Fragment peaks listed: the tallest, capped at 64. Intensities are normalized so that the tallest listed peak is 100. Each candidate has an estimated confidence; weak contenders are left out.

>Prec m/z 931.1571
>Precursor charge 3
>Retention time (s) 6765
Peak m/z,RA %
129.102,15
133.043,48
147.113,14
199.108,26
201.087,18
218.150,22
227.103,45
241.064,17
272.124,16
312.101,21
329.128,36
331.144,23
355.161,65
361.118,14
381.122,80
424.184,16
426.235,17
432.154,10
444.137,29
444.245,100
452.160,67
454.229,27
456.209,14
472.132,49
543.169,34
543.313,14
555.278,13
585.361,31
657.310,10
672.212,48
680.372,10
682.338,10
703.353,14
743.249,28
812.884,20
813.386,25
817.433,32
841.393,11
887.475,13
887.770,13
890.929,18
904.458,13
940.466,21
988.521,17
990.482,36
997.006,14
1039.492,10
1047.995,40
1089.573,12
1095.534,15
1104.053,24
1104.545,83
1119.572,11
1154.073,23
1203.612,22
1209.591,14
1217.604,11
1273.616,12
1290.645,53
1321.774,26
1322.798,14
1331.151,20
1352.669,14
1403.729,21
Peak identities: nothing assigned
Call: none found

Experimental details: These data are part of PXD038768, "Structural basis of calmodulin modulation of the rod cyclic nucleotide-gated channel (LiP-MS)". The sample was taken from Bos taurus. The sample: material: rod outer segment membranes. Proteins were digested with trypsin. The fragmentation method was HCD, and the measurements were made on Orbitrap Exploris 480.